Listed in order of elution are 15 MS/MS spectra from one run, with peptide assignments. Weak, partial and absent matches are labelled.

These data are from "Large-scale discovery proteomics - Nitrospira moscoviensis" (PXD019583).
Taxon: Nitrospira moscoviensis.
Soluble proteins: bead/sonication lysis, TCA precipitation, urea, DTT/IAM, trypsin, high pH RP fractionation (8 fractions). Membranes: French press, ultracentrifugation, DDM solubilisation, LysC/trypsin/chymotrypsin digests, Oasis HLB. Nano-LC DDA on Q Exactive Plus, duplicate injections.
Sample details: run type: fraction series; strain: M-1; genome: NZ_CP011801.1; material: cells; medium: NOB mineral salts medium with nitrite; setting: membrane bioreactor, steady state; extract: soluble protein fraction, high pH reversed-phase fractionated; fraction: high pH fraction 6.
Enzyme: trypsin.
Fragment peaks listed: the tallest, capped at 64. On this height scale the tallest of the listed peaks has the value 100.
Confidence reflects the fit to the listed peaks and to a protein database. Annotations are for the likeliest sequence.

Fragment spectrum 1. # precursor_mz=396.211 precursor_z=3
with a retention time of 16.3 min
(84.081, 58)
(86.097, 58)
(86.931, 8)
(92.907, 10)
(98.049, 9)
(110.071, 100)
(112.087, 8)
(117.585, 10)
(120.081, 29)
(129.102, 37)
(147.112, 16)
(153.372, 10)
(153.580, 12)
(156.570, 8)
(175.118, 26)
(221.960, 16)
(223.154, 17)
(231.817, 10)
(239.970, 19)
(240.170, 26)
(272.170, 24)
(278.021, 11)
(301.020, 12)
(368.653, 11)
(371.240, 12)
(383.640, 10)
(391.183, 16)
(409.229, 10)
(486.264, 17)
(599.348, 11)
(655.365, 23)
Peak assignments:
175.12 → y1
272.17 → y2
409.23 → y3
655.37 → y5
86.10 → immonium L/I
110.07 → immonium H
112.09 → immonium R-NH3
120.08 → immonium F
Best hit: GSHHIFVHPR, 90%
Molecular formula: C54H79N19O12; Cleavages seen: 4 of 9

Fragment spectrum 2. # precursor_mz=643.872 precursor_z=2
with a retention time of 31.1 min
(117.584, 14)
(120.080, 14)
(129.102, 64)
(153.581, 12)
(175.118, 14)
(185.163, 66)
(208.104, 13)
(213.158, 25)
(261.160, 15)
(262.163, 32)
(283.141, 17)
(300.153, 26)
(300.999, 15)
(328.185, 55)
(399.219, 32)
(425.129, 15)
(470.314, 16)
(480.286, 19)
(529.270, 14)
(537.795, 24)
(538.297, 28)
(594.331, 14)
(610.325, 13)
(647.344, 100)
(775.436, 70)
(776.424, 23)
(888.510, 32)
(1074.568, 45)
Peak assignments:
175.12 → y1
647.34 → y6
775.44 → y7
480.29 → y9(2+)
537.80 → y10(2+)
594.33 → y11(2+)
213.16 → b2
328.19 → b3
399.22 → b4
185.16 → a2
300.15 → int LDA
538.30 → y10(2+) M+1
Best hit: VLDALKGNTVTR, 99%
Molecular formula: C55H99N17O18; Cleavages seen: 7 of 11

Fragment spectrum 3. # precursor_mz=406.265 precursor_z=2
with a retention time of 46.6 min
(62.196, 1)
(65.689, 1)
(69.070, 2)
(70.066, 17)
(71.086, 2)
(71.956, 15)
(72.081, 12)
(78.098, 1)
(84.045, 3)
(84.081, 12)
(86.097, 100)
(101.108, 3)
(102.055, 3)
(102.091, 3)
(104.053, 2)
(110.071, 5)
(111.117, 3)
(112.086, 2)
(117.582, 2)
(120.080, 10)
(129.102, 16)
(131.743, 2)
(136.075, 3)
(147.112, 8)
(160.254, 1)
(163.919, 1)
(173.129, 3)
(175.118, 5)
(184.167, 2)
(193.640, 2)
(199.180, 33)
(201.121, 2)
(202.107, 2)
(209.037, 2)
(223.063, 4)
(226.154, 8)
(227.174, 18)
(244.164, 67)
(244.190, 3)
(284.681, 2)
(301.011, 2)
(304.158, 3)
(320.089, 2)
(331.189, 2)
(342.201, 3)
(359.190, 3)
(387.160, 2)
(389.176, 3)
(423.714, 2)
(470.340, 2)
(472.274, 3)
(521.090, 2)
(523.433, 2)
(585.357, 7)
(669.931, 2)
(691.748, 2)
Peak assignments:
147.11 → y1
244.16 → y2
359.19 → y3
472.27 → y4
585.36 → y5
227.17 → b2
129.10 → y1-H2O
226.15 → y2-H2O
199.18 → a2
342.20 → int LID
70.07 → immonium P
84.08 → immonium K-NH3
86.10 → immonium L/I
101.11 → immonium K
Best hit: LLLIDPK, 98%
Molecular formula: C39H70N8O10; Cleavages seen: 5 of 6

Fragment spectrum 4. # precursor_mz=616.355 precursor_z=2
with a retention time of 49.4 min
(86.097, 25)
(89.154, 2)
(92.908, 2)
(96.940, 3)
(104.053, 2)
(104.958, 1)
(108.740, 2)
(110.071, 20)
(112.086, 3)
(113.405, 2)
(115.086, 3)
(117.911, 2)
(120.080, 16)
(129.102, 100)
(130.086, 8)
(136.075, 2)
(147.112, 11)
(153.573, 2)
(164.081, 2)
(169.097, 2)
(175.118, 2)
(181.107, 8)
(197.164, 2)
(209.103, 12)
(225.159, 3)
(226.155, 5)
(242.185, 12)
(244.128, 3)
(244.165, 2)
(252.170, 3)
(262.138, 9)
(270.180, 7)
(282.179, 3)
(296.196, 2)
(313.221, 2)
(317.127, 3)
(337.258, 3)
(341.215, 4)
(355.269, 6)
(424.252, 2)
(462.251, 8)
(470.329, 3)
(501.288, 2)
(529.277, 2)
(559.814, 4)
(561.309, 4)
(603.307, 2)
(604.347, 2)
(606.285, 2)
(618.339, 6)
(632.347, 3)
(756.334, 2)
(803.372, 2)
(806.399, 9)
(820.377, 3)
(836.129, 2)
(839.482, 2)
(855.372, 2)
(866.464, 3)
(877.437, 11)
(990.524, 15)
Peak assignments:
147.11 → y1
262.14 → y2
462.25 → y4
618.34 → y6
806.40 → y8
877.44 → y9
990.52 → y10
559.81 → y11(2+)
242.19 → b2
355.27 → b3
129.10 → y1-H2O
130.09 → y1-NH3
244.13 → y2-H2O
225.16 → b2-NH3
337.26 → b3-H2O
839.48 → b9-H2O
313.22 → int KLA
317.13 → int AGMG
86.10 → immonium L/I
104.05 → immonium M
Best hit: LKLAGMGVSIDK, 99%
Molecular formula: C54H98N14O16S; Cleavages seen: 8 of 11

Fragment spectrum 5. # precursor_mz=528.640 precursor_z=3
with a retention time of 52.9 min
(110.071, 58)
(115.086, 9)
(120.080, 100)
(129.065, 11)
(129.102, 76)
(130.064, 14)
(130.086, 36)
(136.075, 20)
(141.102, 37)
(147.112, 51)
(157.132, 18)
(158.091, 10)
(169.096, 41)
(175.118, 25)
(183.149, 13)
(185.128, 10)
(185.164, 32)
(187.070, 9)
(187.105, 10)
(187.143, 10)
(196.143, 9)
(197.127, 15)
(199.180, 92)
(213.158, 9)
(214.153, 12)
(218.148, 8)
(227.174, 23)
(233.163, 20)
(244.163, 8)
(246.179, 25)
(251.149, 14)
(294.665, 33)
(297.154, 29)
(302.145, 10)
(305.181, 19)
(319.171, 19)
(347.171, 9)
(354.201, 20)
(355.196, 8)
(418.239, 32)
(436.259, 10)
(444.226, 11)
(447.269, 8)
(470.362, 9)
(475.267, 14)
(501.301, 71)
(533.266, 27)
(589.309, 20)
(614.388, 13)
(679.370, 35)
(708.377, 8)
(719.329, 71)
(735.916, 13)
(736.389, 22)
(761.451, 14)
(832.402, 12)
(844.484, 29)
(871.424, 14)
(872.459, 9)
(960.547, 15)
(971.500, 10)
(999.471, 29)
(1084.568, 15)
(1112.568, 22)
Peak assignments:
147.11 → y1
246.18 → y2
244.16 → y4(2+)
844.48 → y7
679.37 → y12(2+)
735.92 → y13(2+)
227.17 → b2
129.10 → y1-H2O
130.09 → y1-NH3
199.18 → a2
Best hit: IIAATNRDLEQLVK, 90%
Molecular formula: C69H122N20O22; Cleavages seen: 6 of 13
Likely also present: QILHNFIGEDVSGR (3+), giving y1 175.12, y3 319.17, y4 418.24, y5 533.27, y7 719.33

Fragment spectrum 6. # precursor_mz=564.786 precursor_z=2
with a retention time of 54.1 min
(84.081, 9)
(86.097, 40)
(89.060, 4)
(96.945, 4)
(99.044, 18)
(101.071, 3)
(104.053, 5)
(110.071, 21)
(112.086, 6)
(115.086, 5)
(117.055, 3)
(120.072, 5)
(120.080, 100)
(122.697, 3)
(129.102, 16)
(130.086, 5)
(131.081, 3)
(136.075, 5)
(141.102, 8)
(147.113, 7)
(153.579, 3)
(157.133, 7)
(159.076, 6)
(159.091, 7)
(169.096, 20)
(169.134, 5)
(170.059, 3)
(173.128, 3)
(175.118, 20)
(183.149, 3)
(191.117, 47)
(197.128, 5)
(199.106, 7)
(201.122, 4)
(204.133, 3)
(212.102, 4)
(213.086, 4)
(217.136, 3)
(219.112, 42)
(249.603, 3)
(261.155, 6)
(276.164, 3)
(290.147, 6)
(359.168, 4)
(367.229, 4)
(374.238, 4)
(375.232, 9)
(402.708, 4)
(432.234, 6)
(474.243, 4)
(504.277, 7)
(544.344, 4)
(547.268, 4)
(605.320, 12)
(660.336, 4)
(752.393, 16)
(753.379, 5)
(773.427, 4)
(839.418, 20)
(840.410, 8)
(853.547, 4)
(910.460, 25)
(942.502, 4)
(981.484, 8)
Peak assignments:
175.12 → y1
375.23 → y3
504.28 → y4
605.32 → y5
752.39 → y6
839.42 → y7
910.46 → y8
981.48 → y9
219.11 → b2
290.15 → b3
359.17 → b4-H2O
191.12 → a2
131.08 → int AS-CO
159.08 → int AS
173.13 → int SL-CO
201.12 → int SL
86.10 → immonium L/I
112.09 → immonium R-NH3
120.08 → immonium F
Best hit: FAASFTESLR, 99%
Molecular formula: C51H77N13O16; Cleavages seen: 8 of 9

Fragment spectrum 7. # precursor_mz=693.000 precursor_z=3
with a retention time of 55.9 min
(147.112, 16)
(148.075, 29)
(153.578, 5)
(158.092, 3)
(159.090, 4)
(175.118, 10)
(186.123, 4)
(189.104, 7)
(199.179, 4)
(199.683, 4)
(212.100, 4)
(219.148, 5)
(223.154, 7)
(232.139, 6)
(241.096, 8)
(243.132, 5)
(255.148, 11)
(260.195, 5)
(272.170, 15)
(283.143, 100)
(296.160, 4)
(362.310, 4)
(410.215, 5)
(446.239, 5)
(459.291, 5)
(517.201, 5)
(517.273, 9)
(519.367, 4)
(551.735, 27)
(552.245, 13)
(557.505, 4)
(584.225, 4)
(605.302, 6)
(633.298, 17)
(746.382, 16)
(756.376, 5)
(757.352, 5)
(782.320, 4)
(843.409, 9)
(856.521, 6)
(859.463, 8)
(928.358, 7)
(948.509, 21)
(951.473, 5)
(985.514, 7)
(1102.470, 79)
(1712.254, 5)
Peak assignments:
147.11 → y1
260.20 → y2
459.29 → y4
756.38 → y6
843.41 → y7
296.16 → b3
633.30 → b6
746.38 → b7
859.46 → b8
985.51 → b10-H2O
605.30 → a6
Best hit: [-17.0265]-QALEAHLLSGC[+57.0215]ASC[+57.0215]HQALK, 99%
Molecular formula: C87H141N27O28S2; Cleavages seen: 9 of 18

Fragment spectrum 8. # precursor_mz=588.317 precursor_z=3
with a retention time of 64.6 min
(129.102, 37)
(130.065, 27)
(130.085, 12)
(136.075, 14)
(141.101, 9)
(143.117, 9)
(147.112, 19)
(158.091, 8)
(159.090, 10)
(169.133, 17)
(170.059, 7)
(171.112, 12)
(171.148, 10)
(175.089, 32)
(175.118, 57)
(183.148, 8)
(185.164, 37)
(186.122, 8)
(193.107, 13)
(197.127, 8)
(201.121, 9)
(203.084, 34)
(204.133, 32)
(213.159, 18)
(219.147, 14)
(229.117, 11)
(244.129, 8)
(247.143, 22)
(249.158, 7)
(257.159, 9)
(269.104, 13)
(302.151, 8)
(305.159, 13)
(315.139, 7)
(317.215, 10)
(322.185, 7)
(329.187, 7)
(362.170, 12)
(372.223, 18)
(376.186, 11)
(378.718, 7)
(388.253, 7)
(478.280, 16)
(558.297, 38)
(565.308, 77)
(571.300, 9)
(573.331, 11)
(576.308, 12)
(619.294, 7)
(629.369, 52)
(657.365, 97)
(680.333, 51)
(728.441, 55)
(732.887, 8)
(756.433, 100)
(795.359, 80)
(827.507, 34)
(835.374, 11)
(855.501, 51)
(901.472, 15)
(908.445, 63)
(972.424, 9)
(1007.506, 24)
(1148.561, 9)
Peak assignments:
175.12 → y1
322.19 → y2
478.28 → y4
565.31 → y5
680.33 → y6
795.36 → y7
908.45 → y8
1007.51 → y9
558.30 → b6
657.37 → b7
329.19 → b7(2+)
756.43 → b8
378.72 → b8(2+)
855.50 → b9
158.09 → y1-NH3
305.16 → y2-NH3
629.37 → a7
728.44 → a8
827.51 → a9
143.12 → int LG-CO
171.11 → int LG
185.16 → int VI-CO
201.12 → int ID-CO
213.16 → int VI
219.15 → int VF-CO
229.12 → int ID
244.13 → int SGV
247.14 → int VF
Best hit: RLGSSGVVVIDDSGVFR, 99%
Molecular formula: C76H127N23O25; Cleavages seen: 10 of 16
Likely also present: MAVLAEHLNDVGQALGK (3+), giving y1 147.11, b2 203.08, y2 204.13, b3 302.15, y3 317.22, y4 388.25, y6 573.33, y9 901.47

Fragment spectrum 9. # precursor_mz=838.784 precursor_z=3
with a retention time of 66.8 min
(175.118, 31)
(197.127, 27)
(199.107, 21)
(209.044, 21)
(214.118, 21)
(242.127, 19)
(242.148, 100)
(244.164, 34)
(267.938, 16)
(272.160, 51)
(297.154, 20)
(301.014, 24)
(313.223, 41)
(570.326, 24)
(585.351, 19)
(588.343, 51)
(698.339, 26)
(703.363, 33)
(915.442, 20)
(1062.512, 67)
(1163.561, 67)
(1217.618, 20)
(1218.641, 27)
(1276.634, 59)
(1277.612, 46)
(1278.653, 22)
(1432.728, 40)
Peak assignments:
175.12 → y1
588.34 → y6
703.36 → y7
1062.51 → y11
1163.56 → y12
1276.63 → y13
1432.73 → y15
242.15 → b3
570.33 → b12(2+)
214.12 → int VN
272.16 → int LTG
Best hit: IGAVNTIVADKGVLTGSNTDATGALR, 90%
Molecular formula: C106H184N32O38; Cleavages seen: 9 of 25

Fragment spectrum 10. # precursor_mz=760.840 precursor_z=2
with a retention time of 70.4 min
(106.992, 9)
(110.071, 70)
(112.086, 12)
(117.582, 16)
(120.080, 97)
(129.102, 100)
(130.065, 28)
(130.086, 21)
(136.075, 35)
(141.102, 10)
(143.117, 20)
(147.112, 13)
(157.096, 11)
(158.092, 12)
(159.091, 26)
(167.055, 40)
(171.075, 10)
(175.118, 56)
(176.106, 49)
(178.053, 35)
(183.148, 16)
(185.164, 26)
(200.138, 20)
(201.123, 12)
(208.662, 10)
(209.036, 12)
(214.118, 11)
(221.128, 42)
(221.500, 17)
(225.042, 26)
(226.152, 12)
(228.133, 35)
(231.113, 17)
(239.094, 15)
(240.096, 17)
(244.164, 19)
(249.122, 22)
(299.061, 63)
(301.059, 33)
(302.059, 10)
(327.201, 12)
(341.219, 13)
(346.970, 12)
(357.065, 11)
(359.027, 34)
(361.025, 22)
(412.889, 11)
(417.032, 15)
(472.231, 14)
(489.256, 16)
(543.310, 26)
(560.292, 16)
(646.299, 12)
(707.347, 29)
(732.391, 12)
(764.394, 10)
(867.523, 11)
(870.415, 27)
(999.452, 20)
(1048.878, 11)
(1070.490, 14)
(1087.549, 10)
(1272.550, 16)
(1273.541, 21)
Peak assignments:
175.12 → y1
489.26 → y3
560.29 → y4
707.35 → y5
870.42 → y6
999.45 → y7
1070.49 → y8
1272.55 → y10
249.12 → b2
158.09 → y1-NH3
472.23 → y3-NH3
231.11 → b2-H2O
221.13 → a2
112.09 → immonium R-NH3
120.08 → immonium F
136.08 → immonium Y
159.09 → immonium W
Best hit: FTSDAEYFAWQR, 99%
Molecular formula: C71H93N17O21; Cleavages seen: 8 of 11

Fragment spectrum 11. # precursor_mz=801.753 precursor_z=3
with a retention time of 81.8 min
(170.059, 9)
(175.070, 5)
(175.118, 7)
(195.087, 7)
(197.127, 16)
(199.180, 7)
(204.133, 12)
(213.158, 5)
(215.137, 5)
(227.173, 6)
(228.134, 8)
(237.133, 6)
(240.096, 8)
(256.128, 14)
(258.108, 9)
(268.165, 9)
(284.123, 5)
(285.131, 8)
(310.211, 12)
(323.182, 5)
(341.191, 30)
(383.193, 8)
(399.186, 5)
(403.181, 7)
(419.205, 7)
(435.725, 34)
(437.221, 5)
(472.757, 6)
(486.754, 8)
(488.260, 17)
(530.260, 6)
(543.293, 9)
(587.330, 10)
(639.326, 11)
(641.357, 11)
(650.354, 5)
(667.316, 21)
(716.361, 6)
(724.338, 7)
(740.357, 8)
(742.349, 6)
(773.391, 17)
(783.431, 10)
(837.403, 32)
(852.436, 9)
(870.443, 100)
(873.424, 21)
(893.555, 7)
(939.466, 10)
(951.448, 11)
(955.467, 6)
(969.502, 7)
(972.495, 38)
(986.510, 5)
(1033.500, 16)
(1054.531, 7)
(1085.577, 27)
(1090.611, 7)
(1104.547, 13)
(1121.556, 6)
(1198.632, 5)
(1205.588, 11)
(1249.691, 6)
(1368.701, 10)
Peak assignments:
204.13 → y2
341.19 → y3
488.26 → y4
587.33 → y5
716.36 → y6
773.39 → y7
870.44 → y8
435.73 → y8(2+)
1033.50 → y9
1104.55 → y10
1205.59 → y11
175.07 → b2
403.18 → b4
873.42 → b8
437.22 → b8(2+)
972.50 → b9
486.75 → b9(2+)
1085.58 → b10
543.29 → b10(2+)
650.35 → b12(2+)
323.18 → y3-H2O
852.44 → y8-H2O
256.13 → b3-H2O
955.47 → b9-NH3
641.36 → b12-H2O(2+)
195.09 → int HG
197.13 → int LT-H2O
199.18 → int LL-CO
213.16 → int VL
215.14 → int LT
227.17 → int LL
240.10 → int EQ-H2O
258.11 → int EQ
284.12 → int PGE
285.13 → int FH
383.19 → int PGEV
530.26 → int PGEVF
667.32 → int PGEVFH
Best hit: SSVEQKVDVLLTAYPGEVFHGK, 99%
Molecular formula: C109H171N27O34; Cleavages seen: 15 of 21

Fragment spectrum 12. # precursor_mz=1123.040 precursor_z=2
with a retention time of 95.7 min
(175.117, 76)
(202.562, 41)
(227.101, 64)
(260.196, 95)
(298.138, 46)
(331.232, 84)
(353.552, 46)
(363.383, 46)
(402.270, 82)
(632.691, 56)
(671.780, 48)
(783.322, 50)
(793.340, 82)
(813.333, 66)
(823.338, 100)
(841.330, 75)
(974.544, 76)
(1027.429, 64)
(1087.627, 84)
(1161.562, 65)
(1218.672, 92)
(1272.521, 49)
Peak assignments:
260.20 → y2
331.23 → y3
402.27 → y4
974.54 → y10
1087.63 → y11
1218.67 → y12
841.33 → b8
671.78 → b12(2+)
298.14 → b3-H2O
813.33 → a8
Best hit: ESVGSDEHWMLATSALEAALK, 90%
Molecular formula: C97H153N25O34S; Cleavages seen: 8 of 20

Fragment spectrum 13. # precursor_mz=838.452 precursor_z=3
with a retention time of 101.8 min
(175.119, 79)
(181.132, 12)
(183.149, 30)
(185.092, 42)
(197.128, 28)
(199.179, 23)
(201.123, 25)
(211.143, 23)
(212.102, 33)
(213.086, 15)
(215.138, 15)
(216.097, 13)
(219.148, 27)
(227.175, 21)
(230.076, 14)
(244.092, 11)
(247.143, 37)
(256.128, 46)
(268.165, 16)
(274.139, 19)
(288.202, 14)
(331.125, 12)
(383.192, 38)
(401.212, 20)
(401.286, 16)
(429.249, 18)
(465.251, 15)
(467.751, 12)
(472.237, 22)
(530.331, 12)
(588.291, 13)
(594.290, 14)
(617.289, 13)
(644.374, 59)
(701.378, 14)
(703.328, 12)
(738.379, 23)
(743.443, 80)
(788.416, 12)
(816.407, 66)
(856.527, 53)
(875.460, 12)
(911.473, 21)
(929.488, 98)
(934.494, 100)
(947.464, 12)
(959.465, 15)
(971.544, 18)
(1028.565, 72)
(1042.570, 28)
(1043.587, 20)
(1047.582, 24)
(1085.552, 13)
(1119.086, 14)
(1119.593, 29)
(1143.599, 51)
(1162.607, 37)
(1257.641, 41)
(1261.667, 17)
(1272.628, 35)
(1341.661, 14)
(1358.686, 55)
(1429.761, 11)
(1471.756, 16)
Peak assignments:
175.12 → y1
288.20 → y2
401.29 → y3
530.33 → y4
644.37 → y5
743.44 → y6
856.53 → y7
971.54 → y8
1028.57 → y9
1143.60 → y10
1257.64 → y11
1358.69 → y12
1471.76 → y13
472.24 → b4
703.33 → b7
816.41 → b8
929.49 → b9
465.25 → b9(2+)
1042.57 → b10
1341.66 → y12-NH3
911.47 → b9-H2O
201.12 → a2
788.42 → a8
197.13 → int LT-H2O
199.18 → int LI-CO
215.14 → int LT
216.10 → int TN
227.18 → int LI
230.08 → int ND
244.09 → int NE
331.13 → int TND
Best hit: LDKDSSGLILLTNDGDIVNEILR, 99%
Molecular formula: C108H185N29O39; Cleavages seen: 17 of 22

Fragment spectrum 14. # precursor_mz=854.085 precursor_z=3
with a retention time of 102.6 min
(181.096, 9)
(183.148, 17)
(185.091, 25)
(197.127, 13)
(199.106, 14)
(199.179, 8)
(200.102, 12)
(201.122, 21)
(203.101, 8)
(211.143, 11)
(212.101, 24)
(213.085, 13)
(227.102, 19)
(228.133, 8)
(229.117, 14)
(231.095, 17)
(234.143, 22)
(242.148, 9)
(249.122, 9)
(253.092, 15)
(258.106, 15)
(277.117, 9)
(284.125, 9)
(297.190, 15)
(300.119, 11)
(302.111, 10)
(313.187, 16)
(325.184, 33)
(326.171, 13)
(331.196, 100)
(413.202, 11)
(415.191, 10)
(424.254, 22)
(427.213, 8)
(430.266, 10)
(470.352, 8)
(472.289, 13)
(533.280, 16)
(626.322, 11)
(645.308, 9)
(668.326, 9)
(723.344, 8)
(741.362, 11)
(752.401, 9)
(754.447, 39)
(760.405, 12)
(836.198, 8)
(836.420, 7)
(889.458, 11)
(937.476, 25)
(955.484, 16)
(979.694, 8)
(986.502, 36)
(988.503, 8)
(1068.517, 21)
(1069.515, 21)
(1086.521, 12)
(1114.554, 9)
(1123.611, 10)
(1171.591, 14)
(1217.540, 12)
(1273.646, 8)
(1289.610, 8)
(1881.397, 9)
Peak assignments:
234.14 → y2
331.20 → y3
430.27 → y4
754.45 → y8
277.12 → b2
626.32 → b5
741.36 → b6
955.48 → b8
1086.52 → b9
313.19 → y3-H2O
723.34 → b6-H2O
836.42 → b7-H2O
937.48 → b8-H2O
1068.52 → b9-H2O
249.12 → a2
212.10 → int PGG
228.13 → int GGL
325.18 → int PGGL
424.25 → int PGGLV
1069.52 → b9-H2O M+1
Best hit: EFLVHDITMMAQEFNPGGLVPSK, 90%
Molecular formula: C115H178N28O34S2; Cleavages seen: 9 of 22

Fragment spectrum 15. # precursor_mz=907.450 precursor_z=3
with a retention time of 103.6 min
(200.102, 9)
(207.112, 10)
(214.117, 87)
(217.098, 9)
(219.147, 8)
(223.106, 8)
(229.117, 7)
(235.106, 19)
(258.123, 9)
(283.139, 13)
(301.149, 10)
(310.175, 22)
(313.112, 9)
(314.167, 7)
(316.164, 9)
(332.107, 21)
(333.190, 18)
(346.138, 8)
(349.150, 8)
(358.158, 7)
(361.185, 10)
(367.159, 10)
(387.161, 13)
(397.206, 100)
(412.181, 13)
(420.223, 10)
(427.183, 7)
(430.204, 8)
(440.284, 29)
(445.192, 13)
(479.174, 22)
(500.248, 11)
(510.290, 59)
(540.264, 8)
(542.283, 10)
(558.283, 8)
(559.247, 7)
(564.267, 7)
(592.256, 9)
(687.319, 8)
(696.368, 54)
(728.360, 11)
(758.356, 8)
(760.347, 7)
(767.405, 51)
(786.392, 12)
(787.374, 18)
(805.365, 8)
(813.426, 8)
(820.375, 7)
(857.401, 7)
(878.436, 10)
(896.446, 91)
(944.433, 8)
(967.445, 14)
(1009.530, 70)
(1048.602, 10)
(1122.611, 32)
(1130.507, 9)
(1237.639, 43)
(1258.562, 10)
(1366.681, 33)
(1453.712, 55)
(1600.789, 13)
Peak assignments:
820.38 → b6
967.45 → b7
1130.51 → b8
1258.56 → b9
Best hit: ERIEYEFYQFLEDQGESIILAK, 60%